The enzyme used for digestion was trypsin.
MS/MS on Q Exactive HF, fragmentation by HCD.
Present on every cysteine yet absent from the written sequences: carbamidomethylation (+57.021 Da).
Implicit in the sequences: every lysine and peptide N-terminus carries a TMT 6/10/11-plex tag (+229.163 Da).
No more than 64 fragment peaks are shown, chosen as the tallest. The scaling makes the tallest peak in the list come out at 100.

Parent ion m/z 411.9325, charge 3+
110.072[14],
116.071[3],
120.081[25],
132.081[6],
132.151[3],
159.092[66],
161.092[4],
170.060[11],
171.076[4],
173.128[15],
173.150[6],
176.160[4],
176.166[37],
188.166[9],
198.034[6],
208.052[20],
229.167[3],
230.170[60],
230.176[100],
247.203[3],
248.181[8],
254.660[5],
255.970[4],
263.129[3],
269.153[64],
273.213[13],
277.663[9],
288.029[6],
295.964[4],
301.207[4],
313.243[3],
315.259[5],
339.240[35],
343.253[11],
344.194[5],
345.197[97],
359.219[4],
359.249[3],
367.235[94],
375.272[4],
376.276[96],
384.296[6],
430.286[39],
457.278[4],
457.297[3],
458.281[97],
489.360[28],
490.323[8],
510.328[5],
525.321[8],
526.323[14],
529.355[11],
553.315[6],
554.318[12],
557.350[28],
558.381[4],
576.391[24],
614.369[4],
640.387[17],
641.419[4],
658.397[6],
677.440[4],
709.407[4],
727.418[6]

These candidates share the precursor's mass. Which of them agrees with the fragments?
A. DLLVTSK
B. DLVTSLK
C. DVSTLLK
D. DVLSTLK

B
For the b and y ions, the match counts are 3 for A, 8 for B, 3 for C and 5 for D.

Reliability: confident
Ion assignments: 458.281 b(2) | 345.197 b(1) | 376.276 y(1) | 230.170 intact tag | 430.286 a(2) | 557.350 b(3) | 489.360 y(2) | 576.391 y(3) | 640.387 b(4)-H2O | 529.355 a(3) | 658.397 b(4) | 727.418 b(5)-H2O | 677.440 y(4) | 558.381 y(3)-H2O | 359.249 y(1)-NH3